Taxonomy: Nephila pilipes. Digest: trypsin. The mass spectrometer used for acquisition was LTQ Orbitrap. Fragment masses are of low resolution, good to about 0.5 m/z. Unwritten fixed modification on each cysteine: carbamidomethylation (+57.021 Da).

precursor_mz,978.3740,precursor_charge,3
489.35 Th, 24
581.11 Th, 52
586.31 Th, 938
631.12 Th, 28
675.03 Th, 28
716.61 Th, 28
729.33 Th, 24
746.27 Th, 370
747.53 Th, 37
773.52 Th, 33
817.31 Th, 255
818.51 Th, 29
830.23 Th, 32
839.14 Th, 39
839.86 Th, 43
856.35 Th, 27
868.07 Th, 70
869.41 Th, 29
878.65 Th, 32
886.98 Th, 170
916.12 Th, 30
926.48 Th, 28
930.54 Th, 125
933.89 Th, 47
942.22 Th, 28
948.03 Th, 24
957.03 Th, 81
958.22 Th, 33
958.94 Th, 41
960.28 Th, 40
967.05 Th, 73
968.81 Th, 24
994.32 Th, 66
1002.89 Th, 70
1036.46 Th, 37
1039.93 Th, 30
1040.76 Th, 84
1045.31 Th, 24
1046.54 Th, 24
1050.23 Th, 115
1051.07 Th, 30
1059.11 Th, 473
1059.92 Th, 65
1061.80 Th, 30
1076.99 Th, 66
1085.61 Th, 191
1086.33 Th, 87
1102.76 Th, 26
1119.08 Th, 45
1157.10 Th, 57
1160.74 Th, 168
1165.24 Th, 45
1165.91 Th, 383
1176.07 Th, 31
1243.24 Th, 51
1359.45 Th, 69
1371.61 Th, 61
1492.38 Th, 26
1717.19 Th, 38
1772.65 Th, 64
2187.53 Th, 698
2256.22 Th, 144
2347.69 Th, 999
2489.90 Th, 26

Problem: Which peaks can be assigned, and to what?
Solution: y4 at 489.35 | y5 +P at 586.31 | y6 +C at 746.27 | y7 +A at 817.31 | y8 +I at 930.54 | y15++ at 773.52 | y17++ +GG at 830.23 | y19++ +NG at 916.12 | y24++ at 1243.24 | b7 at 856.35 | b18 at 1772.65 | b18++ at 886.98 | b19++ +C at 967.05 | b21++ +AI at 1059.11 | b22 +A at 2187.53 | b23 +C at 2347.69 | y6-NH3 at 729.33 | b7-NH3 at 839.14 | b9-NH3 at 1086.33 | b21-H2O++ at 1050.23 | b22-H2O++ at 1085.61 | b23-H2O++ at 1165.91

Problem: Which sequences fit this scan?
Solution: NNGYCSCSCNGGGGGGNVCAIACPPGCR
Certainty: 0.99

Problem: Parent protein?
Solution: Spider venom protein (NPIL_327862, A0A8X6QYZ3), residues 85 to 112 (not unique: other genes encoding it, 1).

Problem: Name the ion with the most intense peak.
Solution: The ion at m/z 2347.69 is b23, corresponding to the first 23 residues (NNGYCSCSCNGGGGGGNVCAIAC), charge 1+.